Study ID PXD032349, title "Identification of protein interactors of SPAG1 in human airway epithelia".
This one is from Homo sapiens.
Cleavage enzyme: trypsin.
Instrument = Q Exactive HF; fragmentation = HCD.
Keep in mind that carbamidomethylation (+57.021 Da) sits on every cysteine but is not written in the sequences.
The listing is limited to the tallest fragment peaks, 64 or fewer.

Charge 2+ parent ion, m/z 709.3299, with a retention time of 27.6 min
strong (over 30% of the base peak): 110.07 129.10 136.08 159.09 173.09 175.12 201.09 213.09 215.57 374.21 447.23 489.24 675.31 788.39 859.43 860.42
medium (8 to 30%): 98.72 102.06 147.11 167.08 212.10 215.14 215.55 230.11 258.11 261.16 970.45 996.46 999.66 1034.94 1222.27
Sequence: AEETQAIADDAQR, 99%
Mods: none; Elemental formula: C56H92N18O25; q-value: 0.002; Species: Homo sapiens
Ion assignments: y8 (859.43), y6 (675.31), b2 (201.09), y7 (788.39), a2 (173.09), y4 (489.24), y3 (374.21), y1 (175.12), imm(E) (102.06), internal-TQ (230.11), y9-NH3 (970.45), internal-TQ-H2O (212.10)